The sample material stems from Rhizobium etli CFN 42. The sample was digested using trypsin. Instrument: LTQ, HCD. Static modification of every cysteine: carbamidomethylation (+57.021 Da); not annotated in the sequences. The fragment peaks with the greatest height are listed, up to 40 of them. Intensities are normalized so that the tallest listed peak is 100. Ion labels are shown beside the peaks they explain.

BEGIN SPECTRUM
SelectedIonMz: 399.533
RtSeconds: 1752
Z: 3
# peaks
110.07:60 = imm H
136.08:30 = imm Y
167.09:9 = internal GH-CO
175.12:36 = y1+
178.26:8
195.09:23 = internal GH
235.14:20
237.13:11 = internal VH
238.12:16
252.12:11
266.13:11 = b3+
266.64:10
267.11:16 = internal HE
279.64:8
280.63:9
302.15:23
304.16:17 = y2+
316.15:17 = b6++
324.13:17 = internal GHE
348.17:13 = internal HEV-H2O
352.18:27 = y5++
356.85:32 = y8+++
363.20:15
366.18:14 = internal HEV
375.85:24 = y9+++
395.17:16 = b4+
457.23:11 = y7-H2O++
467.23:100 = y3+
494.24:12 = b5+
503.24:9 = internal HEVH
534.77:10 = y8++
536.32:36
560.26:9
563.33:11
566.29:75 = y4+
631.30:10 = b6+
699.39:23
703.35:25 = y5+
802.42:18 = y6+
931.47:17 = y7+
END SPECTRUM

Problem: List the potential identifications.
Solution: {"AGHEVHVYER": "99%"}